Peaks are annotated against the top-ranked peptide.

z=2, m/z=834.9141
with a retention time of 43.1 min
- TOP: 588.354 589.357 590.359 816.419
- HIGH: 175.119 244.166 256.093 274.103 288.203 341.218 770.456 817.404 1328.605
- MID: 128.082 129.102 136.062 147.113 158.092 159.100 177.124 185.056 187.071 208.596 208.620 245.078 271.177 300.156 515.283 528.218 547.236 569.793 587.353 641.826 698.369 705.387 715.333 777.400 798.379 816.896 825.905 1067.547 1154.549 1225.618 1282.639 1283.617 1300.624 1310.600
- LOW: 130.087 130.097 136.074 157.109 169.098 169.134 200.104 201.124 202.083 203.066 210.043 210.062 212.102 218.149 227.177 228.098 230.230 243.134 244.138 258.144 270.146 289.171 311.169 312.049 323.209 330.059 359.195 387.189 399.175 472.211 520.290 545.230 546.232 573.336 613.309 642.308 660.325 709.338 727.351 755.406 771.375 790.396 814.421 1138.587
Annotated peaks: 147.113 (y1), 244.166 (y2), 341.218 (y3), 515.283 (y5), 1067.547 (y10), 1138.587 (y11), 569.793 (y11^2+), 1225.618 (y12), 613.309 (y12^2+), 1282.639 (y13), 641.826 (y13^2+), 698.369 (y14^2+), 777.400 (y16^2+), 203.066 (b2), 274.103 (b3), 387.189 (b4), 1154.549 (b12), 1328.605 (b14), 129.102 (y1-18), 130.087 (y1-17), 323.209 (y3-18), 185.056 (b2-18), 256.093 (b3-18), 1310.600 (b14-18), 359.195 (a4), 825.905 (prec-18^2+), 258.144 (int. LGS)
Leading candidate: DSALGSAPSRPDSSPPK, confident, 99%
Modified residues: none
Theoretical neutral mass: 1667.8115 Da
Precursor error: +1.3 ppm
Protein match: Protein-tyrosine-phosphatase (CELE_Y113G7C.1, Q9XWA6)
Neutral mass: 1667.814 Da
Order not fixed by the main ion series: P8-D12

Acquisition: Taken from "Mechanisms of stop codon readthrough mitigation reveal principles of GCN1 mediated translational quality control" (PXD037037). Species in the dataset: Caenorhabditis elegans and Homo sapiens. For digestion, trypsin was used. MS2 spectra: HCD, acquired on Q Exactive HF.